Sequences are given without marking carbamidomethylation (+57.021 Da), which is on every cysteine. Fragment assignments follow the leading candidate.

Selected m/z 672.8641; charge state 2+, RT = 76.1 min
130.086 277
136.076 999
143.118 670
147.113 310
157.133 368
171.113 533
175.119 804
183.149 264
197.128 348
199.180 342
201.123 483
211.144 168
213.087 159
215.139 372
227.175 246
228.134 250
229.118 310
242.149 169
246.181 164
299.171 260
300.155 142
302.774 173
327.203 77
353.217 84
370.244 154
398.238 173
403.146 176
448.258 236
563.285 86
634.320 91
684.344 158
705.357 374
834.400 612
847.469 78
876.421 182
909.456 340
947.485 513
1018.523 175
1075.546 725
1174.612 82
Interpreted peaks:
  1075.546 y11
  143.118 a2
  834.400 y8
  171.113 b2
  947.485 y9
  705.357 y7
  147.113 y1
  130.086 y1-NH3
  228.134 internal VGA
  448.258 y4
  1018.523 y10
  398.238 b5
  242.149 internal GAI
  246.181 y2
  370.244 a5
  634.320 y6
  563.285 y5
  1174.612 y12
  327.203 b4
Putative IDs:
1. GLVGAIEAADAMVK (confidence 0.99)
Modifications: none
Formula: C58H101N15O19S
Precursor error: +1.3 ppm
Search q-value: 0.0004

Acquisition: Sample conditions: organism: Homo sapiens (ancient); material: dental calculus; extract: demineralized, SP3 protein extraction. Peptides were produced with trypsin as the protease. For these measurements the instrument was Q Exactive.